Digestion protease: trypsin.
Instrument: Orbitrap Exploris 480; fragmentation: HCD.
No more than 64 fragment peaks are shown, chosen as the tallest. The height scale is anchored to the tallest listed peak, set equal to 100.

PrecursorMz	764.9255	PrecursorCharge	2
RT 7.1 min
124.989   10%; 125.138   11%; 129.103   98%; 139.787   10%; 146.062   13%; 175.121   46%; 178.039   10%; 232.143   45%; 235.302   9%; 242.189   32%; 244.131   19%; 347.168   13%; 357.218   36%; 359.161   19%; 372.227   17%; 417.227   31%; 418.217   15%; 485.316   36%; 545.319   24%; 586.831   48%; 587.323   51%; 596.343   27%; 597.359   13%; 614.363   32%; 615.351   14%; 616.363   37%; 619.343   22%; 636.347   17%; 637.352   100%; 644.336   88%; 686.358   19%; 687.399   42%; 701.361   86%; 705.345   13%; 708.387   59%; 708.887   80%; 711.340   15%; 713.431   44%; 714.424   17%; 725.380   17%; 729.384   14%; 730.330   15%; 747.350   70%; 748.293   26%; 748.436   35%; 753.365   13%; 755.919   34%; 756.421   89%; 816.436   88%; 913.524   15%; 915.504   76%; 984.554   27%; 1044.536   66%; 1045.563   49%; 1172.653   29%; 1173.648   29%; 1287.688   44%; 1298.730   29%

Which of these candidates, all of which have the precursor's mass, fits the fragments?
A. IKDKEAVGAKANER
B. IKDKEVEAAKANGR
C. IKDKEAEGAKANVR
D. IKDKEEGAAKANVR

Option B. b and y ions matched in the spectrum: 12 for A, 20 for B, 12 for C and 12 for D.

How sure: fairly confident
Fragment ions:
175.121  y1+
232.143  y2+
417.227  y4+
545.319  y5+
616.363  y6+
687.399  y7+
816.436  y8+
915.504  y9+
1044.536  y10+
1172.653  y11+
586.831  y11++
1287.688  y12+
644.336  y12++
708.387  y13++
242.189  b2+
357.218  b3+
485.316  b4+
614.363  b5+
713.431  b6+
913.524  b8+
984.554  b9+
596.343  b5-H2O+
755.919  parent-H2O++
756.421  parent-NH3++
244.131  int. KD
372.227  int. KDK
708.887  y13++ 13C
1173.648  y11+ 13C